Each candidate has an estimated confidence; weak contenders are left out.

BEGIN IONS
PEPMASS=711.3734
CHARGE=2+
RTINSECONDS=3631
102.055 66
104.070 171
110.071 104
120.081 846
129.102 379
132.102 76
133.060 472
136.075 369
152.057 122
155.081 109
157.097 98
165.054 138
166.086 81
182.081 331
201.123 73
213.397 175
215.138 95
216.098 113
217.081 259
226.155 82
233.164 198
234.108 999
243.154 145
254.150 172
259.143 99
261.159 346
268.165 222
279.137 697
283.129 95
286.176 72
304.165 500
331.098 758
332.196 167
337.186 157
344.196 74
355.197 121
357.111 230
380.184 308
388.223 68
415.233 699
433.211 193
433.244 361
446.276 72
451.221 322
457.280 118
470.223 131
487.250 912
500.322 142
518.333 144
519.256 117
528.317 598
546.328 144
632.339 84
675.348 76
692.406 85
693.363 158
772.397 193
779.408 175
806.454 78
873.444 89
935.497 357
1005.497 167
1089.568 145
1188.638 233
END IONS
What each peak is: 133.06 -> y1, 234.11 -> y2, 487.25 -> y5, 1005.50 -> y10, 157.10 -> b2, 304.17 -> b3, 806.45 -> b8, 935.50 -> b9, 1089.57 -> b11, 1188.64 -> b12, 216.10 -> y2-H2O, 217.08 -> y2-NH3, 470.22 -> y5-NH3, 129.10 -> a2, 254.15 -> int. PGV, 355.20 -> int. PGVT, 446.28 -> int. FIGK, 102.06 -> imm. E, 120.08 -> imm. F
Best match: GVFIGKGFEPGVTN
Estimated confidence: near certain
Other possibilities: -
Elemental formula: C66H100N16O19
Mass error: -2.0 ppm
Matched intensity: 40%
Backbone bonds with an ion: 8 of 13
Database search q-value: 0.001
Protein's organism: Homo sapiens
Observed mass: 1420.732 Da
Residues the ladder does not order: G1-V2, G5-F8, P10-G11

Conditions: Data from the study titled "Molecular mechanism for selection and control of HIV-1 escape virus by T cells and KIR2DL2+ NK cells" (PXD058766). The study's record names Homo sapiens and Human immunodeficiency virus 1. The sample: strain: CD4.221-C*12:02; material: B lymphoblastoid cells; treatment: HIV-1 NL4-3 infection; genotype: virus wild type; time: 3 days post infection; extract: HLA class I peptides (W6/32 immunoprecipitation); fraction: odd fraction pool. Digestion enzyme: none used. The instrument was Q Exactive HF.